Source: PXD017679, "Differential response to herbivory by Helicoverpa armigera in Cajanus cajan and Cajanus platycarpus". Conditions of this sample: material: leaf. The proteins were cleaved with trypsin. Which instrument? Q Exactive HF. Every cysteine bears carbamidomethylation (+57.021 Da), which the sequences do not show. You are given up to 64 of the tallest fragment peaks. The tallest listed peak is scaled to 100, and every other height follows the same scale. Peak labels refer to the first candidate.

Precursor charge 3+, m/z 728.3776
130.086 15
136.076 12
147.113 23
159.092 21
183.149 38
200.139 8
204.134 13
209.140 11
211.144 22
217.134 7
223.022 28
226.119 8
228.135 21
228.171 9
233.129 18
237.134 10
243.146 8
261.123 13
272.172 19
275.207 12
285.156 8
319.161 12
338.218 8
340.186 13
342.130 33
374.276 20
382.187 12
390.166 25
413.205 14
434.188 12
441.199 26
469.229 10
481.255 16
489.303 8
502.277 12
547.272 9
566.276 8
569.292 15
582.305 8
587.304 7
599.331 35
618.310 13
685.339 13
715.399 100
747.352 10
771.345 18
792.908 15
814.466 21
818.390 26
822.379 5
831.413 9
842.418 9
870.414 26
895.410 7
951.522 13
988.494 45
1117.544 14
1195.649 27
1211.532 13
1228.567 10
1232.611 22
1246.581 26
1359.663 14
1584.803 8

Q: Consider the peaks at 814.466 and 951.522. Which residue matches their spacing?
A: Here the gap is 137.056, a match for histidine (H) with its residue mass of 137.059.

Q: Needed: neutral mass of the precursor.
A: Evaluating 3 × (m/z − 1.00728) gives 2182.111 Da.

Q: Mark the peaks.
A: 130.086 -> y1-17, 136.076 -> imm Y, 147.113 -> y1, 159.092 -> imm W, 200.139 -> internal NL-28, 209.140 -> internal HV-28, 226.119 -> b2-17, 228.135 -> internal NL, 228.171 -> internal VK, 233.129 -> internal PY-28, 237.134 -> internal HV, 243.146 -> b2, 261.123 -> internal PY, 275.207 -> y2, 285.156 -> internal NLG, 338.218 -> b3-18, 340.186 -> b6-17^2+, 342.130 -> internal PED, 374.276 -> y3, 382.187 -> internal PFH, 390.166 -> internal PYE, 441.199 -> internal VPED, 481.255 -> internal PFHV, 489.303 -> y4, 569.292 -> internal PEDVK, 582.305 -> b5-17, 599.331 -> b5, 685.339 -> b11^2+, 715.399 -> y6, 771.345 -> internal PYEPFH, 792.908 -> y13^2+, 814.466 -> y7, 842.418 -> b7-17, 951.522 -> y8, 988.494 -> b8, 1195.649 -> y10, 1232.611 -> b10, 1584.803 -> y13

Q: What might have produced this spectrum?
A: KNLGWPYEPFHVPEDVKK
How sure: confident, 99%

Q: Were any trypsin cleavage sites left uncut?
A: 2 (after K1 and K17).

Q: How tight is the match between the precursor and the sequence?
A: We calculate m/z 728.3810, so the error is -4.6 ppm.

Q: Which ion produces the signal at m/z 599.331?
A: m/z 599.331 corresponds to b5, i.e. the first 5 residues (KNLGW), charge 1+.

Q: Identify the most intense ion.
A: Assignment for m/z 715.399: y6, i.e. the last 6 residues (PEDVKK), charge 1+.